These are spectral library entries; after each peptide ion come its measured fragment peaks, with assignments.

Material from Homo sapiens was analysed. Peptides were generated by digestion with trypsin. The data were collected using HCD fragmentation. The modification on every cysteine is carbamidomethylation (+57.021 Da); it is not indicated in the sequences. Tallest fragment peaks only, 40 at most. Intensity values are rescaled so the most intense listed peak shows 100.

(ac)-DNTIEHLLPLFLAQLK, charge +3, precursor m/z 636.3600
(120.080, 57) <immonium F>; (123.080, 10); (129.102, 22) <y1-H2O>; (130.065, 11); (133.086, 11); (136.075, 10); (147.112, 11) <y1>; (158.055, 31); (169.133, 23); (173.128, 10)
(175.118, 9); (183.113, 9); (183.148, 25) <int(LP-CO)>; (197.127, 8) <int(TI-H2O)>; (199.132, 8); (199.180, 19); (201.123, 11); (211.143, 18) <int(LP)>; (215.139, 8) <int(TI)>; (233.164, 10)
(260.196, 8) <y2>; (358.212, 8) <int(PLF)>; (376.668, 100) <b6 2+>; (416.226, 11); (419.213, 9); (433.209, 48) <b7 2+>; (459.291, 8) <y4>; (465.291, 9) <y8 2+>; (572.372, 21) <y5>; (595.276, 10)
(615.272, 46) <b5>; (619.348, 8); (670.406, 8); (708.365, 10); (719.438, 17) <y6>; (734.393, 8); (752.321, 37) <b6>; (753.334, 19); (831.444, 82); (929.574, 66) <y8>
Certainty: highly likely

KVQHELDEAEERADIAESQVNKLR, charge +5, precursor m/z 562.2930
(129.102, 27); (175.119, 22) <y1>; (216.097, 12) <int(SQ)>; (245.076, 12) <int(DE)>; (288.203, 16) <y2>; (303.155, 18) <b5-NH3 2+>; (311.668, 24) <b5 2+>; (354.212, 13); (416.297, 25) <y3>; (422.752, 20) <y7 2+>
(425.724, 17) <b7 2+>; (476.262, 12) <b4-NH3>; (493.287, 33) <b4>; (513.314, 12) <y4-NH3>; (530.339, 100) <y4>; (550.926, 16) <b14 3+>; (551.261, 23) <b14 3+ isotope>; (559.085, 19); (559.285, 16); (614.055, 12)
(622.329, 16) <b5>; (629.408, 60) <y5>; (641.566, 15); (691.676, 17) <y18 3+>; (757.467, 15) <y6>; (785.380, 12); (817.374, 16) <b14-NH3 2+>; (818.393, 12); (825.887, 32) <b14 2+>; (844.499, 26) <y7>
(873.915, 14) <b15-NH3 2+>; (882.429, 24) <b15 2+>; (909.435, 13) <b16-NH3 2+>; (914.979, 15) <y16 2+>; (916.362, 13); (917.947, 18) <b16 2+>; (918.448, 23) <b16 2+ isotope>; (973.535, 13) <y8>; (982.465, 17) <b17 2+>; (1037.012, 12) <y18 2+>
Certainty: almost certain

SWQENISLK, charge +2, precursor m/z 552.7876
(110.071, 4); (115.051, 14); (120.081, 7); (129.102, 11) <y1-H2O>; (130.065, 8); (130.086, 7) <y1-NH3>; (132.081, 25); (136.075, 8); (147.113, 11) <y1>; (159.092, 4) <immonium W>
(169.075, 3); (170.060, 3); (183.091, 3); (187.087, 45); (215.139, 11); (229.096, 7); (243.133, 7); (244.165, 4); (246.124, 88) <a2>; (256.108, 3) <b2-H2O>
(258.108, 7) <int(QE)>; (260.196, 4) <y2>; (274.118, 94) <b2>; (274.147, 3); (315.203, 3); (347.229, 26) <y3>; (355.124, 3); (440.218, 3); (454.975, 4); (460.315, 3) <y4>
(464.968, 7); (574.357, 11) <y5>; (703.398, 42) <y6>; (813.452, 9) <y7-H2O>; (814.434, 37) <y7-NH3>; (831.457, 100) <y7>; (860.394, 4); (861.399, 9); (904.477, 3); (916.512, 3)
Certainty: almost certain